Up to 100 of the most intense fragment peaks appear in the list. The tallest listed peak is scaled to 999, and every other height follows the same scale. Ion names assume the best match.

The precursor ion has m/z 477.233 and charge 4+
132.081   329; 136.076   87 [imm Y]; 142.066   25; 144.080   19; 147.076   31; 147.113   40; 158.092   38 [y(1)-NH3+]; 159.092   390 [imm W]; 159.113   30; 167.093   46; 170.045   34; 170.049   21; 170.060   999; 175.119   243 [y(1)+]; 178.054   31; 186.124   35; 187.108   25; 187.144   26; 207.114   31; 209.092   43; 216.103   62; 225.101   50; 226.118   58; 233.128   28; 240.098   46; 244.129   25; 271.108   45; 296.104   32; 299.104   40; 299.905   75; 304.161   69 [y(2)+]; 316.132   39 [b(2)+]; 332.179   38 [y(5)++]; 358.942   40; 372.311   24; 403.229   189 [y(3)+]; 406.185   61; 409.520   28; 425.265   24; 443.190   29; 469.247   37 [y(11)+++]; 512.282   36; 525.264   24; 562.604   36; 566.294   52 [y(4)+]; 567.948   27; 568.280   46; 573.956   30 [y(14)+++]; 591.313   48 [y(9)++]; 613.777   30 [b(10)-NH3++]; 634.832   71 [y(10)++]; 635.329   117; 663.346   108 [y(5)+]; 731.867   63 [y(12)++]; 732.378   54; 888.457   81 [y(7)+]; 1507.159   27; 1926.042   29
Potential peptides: {"WEQGHSHRPQPYVER": "secure, 99%"}
Monoisotopic mass: 1904.9030 Da
Share of listed intensity explained: 36%
Cleavages seen: 12 of 14
Organism: Leishmania tarentolae
Neutral mass: 1904.903 Da
Order taken from the database: H7-R8, P9-Q10

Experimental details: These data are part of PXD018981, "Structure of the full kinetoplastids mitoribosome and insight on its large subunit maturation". Species listed for the study: Leishmania tarentolae and Trypanosoma cruzi cruzi. Digested with trypsin. Fragmentation by HCD; spectra measured on Q Exactive.